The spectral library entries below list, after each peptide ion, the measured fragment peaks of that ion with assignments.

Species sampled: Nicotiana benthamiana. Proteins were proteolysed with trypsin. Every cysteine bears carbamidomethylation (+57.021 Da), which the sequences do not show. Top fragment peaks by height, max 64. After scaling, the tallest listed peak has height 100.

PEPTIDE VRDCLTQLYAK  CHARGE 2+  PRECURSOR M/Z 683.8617
1366.709; 100.00 = precursor | 674.846; 6.90 = precursor-H2O^2 | 873.438; 6.52 = b7 | 419.690; 5.06 | 745.355; 4.39 = b6 | 1108.517; 4.10 | 364.680; 4.07 = b6-NH3^2 | 381.214; 4.04 = y3 | 461.316; 3.97 | 846.412; 3.94
484.755; 3.81 = b8-H2O^2 | 845.425; 3.72 = a7 | 364.185; 3.56 = y3-NH3 | 494.251; 3.37 | 877.408; 3.21 | 1112.534; 2.99 | 1121.569; 2.93 = a9 | 986.521; 2.89 = b8 | 382.207; 2.83 | 403.202; 2.73
531.242; 2.67 = b4 | 728.428; 2.67 | 274.184; 2.51 | 1002.521; 2.48 | 374.191; 2.45 | 544.770; 2.45 | 1220.602; 2.42 = b10 | 675.284; 2.38 | 819.367; 2.32 | 970.490; 2.26
723.391; 2.10 = y6 | 1238.638; 2.10 | 882.474; 2.00 | 1005.498; 2.00 | 759.351; 1.97 | 1033.585; 1.88 | 874.492; 1.81 | 576.295; 1.68 | 585.265; 1.68 | 959.513; 1.65
900.405; 1.62 | 1107.548; 1.56 | 685.914; 1.53 | 487.226; 1.49 | 627.286; 1.43 = b5-NH3 | 856.398; 1.43 = b7-NH3 | 946.429; 1.43 | 1106.553; 1.43 | 1149.563; 1.30 = b9 | 1335.621; 1.30
815.380; 1.18
Est. probability: 0.99

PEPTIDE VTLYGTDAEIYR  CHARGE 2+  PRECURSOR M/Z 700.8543
924.444; 100.00 = y8 | 1087.503; 39.58 = y9 | 766.366; 24.72 = y6 | 651.345; 15.66 = y5 | 535.252; 14.62 = y9-H2O^2 | 906.432; 13.13 = y8-H2O | 867.426; 11.13 = y7 | 950.443; 9.80 = b9 | 1200.592; 9.65 = y10 | 584.812; 9.50
332.193; 8.39 | 345.201; 8.24 | 222.091; 7.87 | 463.248; 7.65 | 289.114; 7.06 | 435.224; 6.46 = internal TLYG | 630.337; 5.72 | 607.196; 5.42 | 438.164; 4.82 | 1302.634; 4.75
566.214; 4.53 | 827.387; 4.46 | 601.320; 4.23 | 340.155; 3.79 | 925.418; 3.27 | 1200.636; 3.27 | 539.460; 2.89 | 675.329; 2.52 | 1197.710; 2.23 | 1087.583; 1.63
1200.347; 1.63
Est. probability: 0.99